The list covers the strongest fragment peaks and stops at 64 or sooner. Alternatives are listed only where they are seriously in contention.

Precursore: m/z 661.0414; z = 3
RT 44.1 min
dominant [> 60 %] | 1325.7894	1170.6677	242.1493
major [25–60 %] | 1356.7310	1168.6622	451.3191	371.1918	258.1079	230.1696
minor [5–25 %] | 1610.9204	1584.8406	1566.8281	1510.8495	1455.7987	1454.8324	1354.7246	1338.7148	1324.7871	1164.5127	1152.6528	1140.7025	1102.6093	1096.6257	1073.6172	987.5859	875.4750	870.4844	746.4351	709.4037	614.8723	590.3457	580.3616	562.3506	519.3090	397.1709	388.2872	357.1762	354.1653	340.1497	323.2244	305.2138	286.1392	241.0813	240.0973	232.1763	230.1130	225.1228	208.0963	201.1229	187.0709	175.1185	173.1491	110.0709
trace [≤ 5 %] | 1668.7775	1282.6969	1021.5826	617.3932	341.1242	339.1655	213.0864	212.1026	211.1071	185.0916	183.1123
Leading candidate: IQEVGEPSK(tmtpro)EEK(tmtpro) 99%
Elemental formula: C74[13C]14H147N17[15N]4O29 | Monoisotopic mass: 1980.1025 Da | Precursor mass error: -0.0 ppm | Explained intensity: 44% | Cleavages seen: 8 of 11 | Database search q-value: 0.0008 | Protein's organism: Mus musculus | Measured neutral mass: 1980.102 Da
Identified fragments:
  1325.79 y6
  242.15 b2
  371.19 b3
  451.32 y1
  305.21 intact tag
  225.12 b2-NH3
  709.40 y3
  1610.92 y9
  580.36 y2
  614.87 y5(2+)
  870.48 y10(2+)
  286.14 EVG internal
  875.48 PSK(tmtpro)EE internal
  746.44 EPSK(tmtpro) internal
  354.17 b3-NH3
  562.35 y2-H2O
  1454.83 y7
  357.18 QEV internal
  339.17 QEV-H2O internal
  617.39 PSK(tmtpro) internal

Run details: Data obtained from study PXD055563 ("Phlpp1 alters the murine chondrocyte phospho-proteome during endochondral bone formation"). In terms of species, the sample is from Mus musculus. Sample conditions: material: chondrocytes; extract: total protein (unenriched); fraction: 03. Peptides were produced with trypsin as the protease. MS used: Orbitrap Fusion Lumos.